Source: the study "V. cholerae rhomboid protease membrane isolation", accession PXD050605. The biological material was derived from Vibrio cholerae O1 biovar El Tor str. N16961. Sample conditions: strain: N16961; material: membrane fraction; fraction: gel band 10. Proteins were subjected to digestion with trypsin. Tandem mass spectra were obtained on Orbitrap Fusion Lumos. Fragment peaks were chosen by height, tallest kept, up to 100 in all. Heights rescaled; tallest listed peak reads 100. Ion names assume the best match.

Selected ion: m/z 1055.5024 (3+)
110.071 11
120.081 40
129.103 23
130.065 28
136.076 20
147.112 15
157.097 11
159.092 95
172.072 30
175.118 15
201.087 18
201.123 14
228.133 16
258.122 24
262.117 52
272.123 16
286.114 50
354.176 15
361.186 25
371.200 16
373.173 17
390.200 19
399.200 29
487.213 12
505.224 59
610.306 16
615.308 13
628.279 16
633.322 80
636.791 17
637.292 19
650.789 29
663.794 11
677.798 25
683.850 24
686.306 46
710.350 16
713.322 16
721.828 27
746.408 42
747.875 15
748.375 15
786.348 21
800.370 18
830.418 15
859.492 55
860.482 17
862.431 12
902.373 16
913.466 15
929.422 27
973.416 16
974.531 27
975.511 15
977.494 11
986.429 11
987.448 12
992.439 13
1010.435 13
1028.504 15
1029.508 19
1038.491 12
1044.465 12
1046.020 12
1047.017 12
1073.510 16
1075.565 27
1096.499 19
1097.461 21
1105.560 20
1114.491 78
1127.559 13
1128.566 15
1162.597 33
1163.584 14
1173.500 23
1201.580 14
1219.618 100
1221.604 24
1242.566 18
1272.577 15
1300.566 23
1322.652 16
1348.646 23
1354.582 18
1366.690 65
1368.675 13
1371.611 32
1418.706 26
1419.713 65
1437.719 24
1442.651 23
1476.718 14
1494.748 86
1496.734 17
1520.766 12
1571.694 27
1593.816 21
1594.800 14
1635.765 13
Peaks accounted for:
- H immonium, 110.071
- F immonium, 120.081
- y1-H2O, 129.103
- Y immonium, 136.076
- y1, 147.112
- internal VG, 157.097
- W immonium, 159.092
- b2, 172.072
- internal AE, 201.087
- internal NI, 228.133
- a3, 258.122
- internal AAE, 272.123
- b3, 286.114
- y3-NH3, 373.173
- y3, 390.200
- b4, 399.200
- y4-H2O, 487.213
- y4, 505.224
- y11 2+, 610.306
- y5-H2O, 615.308
- y5, 633.322
- b11 2+, 650.789
- b12-NH3 2+, 677.798
- y12 2+, 683.850
- b12 2+, 686.306
- y13-H2O 2+, 710.350
- b13-NH3 2+, 713.322
- b13 2+, 721.828
- y6, 746.408
- y14 2+, 747.875
- y14 2+ iso1, 748.375
- b14 2+, 786.348
- b7, 800.370
- y7, 859.492
- b8, 929.422
- y8, 974.531
- b9, 986.429
- y9, 1075.565
- b10-H2O, 1096.499
- b10-NH3, 1097.461
- b10, 1114.491
- y10, 1162.597
- y11, 1219.618
- a11, 1272.577
- b11, 1300.566
- b12-NH3, 1354.582
- y12, 1366.690
- b12, 1371.611
- y13-H2O, 1419.713
- y13, 1437.719
- b13, 1442.651
- y14-H2O, 1476.718
- y14, 1494.748
- b14, 1571.694
- y15, 1593.816
Match: NGNIYTHEGQWAAEVGAFGSTDLLKDQDK [high, 99%]
Modified residues: none
Formula: C138H206N38O48
Explained intensity: 69%
Protein: Outer membrane protein OmpV (ompV, P06111)
Species: Vibrio cholerae
Observed mass: 3163.485 Da
Residues whose order the peaks leave open: N1-G2, Y5-H7, Q27-D28